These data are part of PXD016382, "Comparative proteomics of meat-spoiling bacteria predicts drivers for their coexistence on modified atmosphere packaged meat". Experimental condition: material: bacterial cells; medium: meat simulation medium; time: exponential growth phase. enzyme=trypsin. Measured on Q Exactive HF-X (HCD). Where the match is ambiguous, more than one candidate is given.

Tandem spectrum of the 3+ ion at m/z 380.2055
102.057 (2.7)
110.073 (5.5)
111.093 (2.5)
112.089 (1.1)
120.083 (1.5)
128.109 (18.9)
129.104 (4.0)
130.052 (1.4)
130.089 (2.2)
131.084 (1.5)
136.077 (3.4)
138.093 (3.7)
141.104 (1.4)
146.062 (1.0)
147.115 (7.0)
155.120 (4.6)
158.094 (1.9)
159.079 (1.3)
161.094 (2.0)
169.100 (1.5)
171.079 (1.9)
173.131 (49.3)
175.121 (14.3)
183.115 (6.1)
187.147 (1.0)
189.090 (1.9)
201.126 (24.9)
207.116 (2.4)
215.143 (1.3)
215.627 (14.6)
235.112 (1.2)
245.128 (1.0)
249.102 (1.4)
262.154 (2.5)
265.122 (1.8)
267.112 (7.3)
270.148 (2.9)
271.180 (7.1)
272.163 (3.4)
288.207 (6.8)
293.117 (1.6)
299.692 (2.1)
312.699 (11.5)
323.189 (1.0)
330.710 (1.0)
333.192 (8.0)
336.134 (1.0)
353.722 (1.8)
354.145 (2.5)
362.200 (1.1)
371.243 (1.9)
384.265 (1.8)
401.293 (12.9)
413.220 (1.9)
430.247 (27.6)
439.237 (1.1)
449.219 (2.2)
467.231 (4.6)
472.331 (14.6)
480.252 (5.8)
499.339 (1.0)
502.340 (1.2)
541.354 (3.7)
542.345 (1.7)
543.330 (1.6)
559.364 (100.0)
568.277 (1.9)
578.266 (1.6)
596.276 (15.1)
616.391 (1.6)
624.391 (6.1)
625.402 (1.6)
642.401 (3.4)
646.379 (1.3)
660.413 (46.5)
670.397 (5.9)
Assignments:
- y1 +R, 175.121
- y2 +S, 262.154
- y3 +A, 333.192
- y4 +P, 430.247
- y4²⁺, 215.627
- y5 +L, 543.330
- b2 +HE, 267.112
- b3 +S, 354.145
- b4 +L, 467.231
- b5 +E, 596.276
- y1-NH3, 158.094
- y2-NH3, 245.128
- y4-NH3, 413.220
- y4-NH3²⁺, 207.116
- b2-H2O, 249.102
- b3-H2O, 336.134
- b4-H2O, 449.219
- b5-H2O, 578.266
- a4, 439.237
- a5, 568.277
- immonium E, 102.057
- immonium H, 110.073
- immonium R-NH3, 112.089
Best candidate: HESLELPASR
Certainty: near certain
Next best: -
Modifications: none | Calculated mass: 1137.5778 Da | Mass error: +14.8 ppm | Cleavages seen: 8 of 9 | Order taken from the database: H1-E2